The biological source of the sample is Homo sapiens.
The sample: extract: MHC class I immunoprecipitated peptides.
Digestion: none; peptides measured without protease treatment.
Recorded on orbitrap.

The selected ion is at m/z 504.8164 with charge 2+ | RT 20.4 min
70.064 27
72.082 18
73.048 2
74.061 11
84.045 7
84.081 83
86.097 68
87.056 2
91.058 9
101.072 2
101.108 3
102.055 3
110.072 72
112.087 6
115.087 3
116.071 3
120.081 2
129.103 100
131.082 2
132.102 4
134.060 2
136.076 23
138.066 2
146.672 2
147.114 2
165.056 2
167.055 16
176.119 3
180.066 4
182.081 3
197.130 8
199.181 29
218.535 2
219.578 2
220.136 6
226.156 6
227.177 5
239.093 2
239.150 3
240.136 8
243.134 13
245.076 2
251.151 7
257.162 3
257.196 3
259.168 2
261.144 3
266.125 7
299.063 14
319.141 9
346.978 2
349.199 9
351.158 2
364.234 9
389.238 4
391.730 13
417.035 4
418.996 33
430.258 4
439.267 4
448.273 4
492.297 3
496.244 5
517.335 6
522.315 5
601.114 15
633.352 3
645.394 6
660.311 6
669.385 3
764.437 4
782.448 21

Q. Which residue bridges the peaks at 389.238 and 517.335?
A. Gap of 128.097 observed, consistent with residue mass 128.095 for lysine (K).

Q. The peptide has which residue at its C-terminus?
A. Leucine or isoleucine, written L/I.

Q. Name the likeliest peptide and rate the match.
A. {"ILHQKKEI": 0.99}

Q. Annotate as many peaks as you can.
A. immonium E-H2O at 84.045, immonium K-NH3 at 84.081, immonium L/I at 86.097, immonium Q at 101.072, immonium K at 101.108, immonium E at 102.055, immonium H at 110.072, y_1 at 132.102, a_2 at 199.181, b_2 at 227.177, y_2-H2O at 243.134, y_4^2 at 259.168, y_2 at 261.144, b_3 at 364.234, y_3 at 389.238, y_6^2 at 391.730, b_7-H2O^2 at 430.258, b_7^2 at 439.267, y_7^2 at 448.273, b_4 at 492.297, y_4 at 517.335, int(HQKK) at 522.315, y_5 at 645.394, y_6-H2O at 764.437, y_6 at 782.448

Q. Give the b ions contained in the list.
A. b2, b3, b4 and b7.

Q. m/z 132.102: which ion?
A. m/z: 132.102 | Ion: y_1 | Description: the last residue (I), charge 1+

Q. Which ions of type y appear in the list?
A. y1, y2, y3, y4, y5, y6 and y7.

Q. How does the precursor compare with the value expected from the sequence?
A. Compared with the calculated m/z (504.8137), the error amounts to +5.4 ppm.